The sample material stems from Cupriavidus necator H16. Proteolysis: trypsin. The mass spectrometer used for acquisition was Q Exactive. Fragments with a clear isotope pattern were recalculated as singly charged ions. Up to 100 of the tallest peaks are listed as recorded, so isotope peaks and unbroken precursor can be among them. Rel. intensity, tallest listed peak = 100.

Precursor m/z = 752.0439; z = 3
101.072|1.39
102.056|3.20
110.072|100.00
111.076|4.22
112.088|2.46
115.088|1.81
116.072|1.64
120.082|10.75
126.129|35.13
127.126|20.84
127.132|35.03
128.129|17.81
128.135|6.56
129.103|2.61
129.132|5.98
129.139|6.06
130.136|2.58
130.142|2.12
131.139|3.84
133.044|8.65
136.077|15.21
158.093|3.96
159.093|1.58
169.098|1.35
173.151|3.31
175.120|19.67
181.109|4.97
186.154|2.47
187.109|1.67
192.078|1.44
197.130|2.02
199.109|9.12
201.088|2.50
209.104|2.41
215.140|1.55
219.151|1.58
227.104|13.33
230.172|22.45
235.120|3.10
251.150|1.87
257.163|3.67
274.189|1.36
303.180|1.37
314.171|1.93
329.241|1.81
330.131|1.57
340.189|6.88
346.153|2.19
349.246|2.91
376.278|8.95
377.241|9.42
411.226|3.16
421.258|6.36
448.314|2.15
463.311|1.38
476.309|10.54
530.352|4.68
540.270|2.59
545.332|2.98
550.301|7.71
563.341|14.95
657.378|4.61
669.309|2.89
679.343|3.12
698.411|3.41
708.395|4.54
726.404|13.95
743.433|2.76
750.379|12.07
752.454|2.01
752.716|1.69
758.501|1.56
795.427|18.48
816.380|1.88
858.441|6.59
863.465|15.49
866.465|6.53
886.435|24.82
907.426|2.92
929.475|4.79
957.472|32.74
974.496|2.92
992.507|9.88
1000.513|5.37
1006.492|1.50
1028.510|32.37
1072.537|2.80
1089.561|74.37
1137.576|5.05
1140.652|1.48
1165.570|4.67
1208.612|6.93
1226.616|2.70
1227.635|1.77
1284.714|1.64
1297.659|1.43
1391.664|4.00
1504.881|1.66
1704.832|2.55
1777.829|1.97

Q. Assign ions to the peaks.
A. 175.120 y1 +R | 274.189 y2 +V | 421.258 y3 +F | 550.301 y4 +E | 679.343 y5 +E | 750.379 y6 +A | 863.465 y7 +L | 992.507 y8 +E | 1089.561 y9 +P | 1226.616 y10 +H | 1297.659 y11 +A | 377.241 b1 +[TMT6plex]-F | 476.309 b2 +V | 563.341 b3 +S | 726.404 b4 +Y | 886.435 b5 +C[Carbamidomethyl] | 957.472 b6 +A | 1028.510 b7 +A | 1165.570 b8 +H | 1391.664 b10 +PE | 1704.832 b13 +LAE | 158.093 y1-NH3 | 257.163 y2-NH3 | 974.496 y8-H2O | 1072.537 y9-NH3 | 1208.612 y10-H2O | 545.332 b3-H2O | 708.395 b4-H2O | 349.246 a1 | 448.314 a2 | 698.411 a4 | 858.441 a5 | 929.475 a6 | 1000.513 a7 | 1137.576 a8 | 169.098 int(VS-H2O) | 181.109 int(AH-CO) | 187.109 int(VS) | 199.109 int(PE-CO) | 201.088 int(AE) | 209.104 int(AH) | 227.104 int(PE) | 235.120 int(HP) | 314.171 int(ELA) | 330.131 int(AEE) | 340.189 int(PEL) | 411.226 int(PELA) | 540.270 int(PELAE) | 669.309 int(PELAEE) | 102.056 imm. E | 110.072 imm. H | 112.088 imm. R-NH3 | 120.082 imm. F | 133.044 imm. C(cam) | 136.077 imm. Y | 230.172 tag ion | 126.129 reporter ion | 127.126 reporter ion | 127.132 reporter ion | 128.129 reporter ion | 128.135 reporter ion | 129.132 reporter ion | 129.139 reporter ion | 130.136 reporter ion | 130.142 reporter ion | 131.139 reporter ion | 111.076 imm. H isotope

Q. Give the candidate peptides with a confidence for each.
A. [TMT6plex]-FVSYC[Carbamidomethyl]AAHPELAEEFVR
Probability correct: 0.99

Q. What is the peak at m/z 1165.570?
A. The ion b8 accounts for m/z 1165.570: the first 8 residues (FVSYCAAH), charge 1+.

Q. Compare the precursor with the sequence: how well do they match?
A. Error +0.3 ppm vs. calculated m/z 752.0437.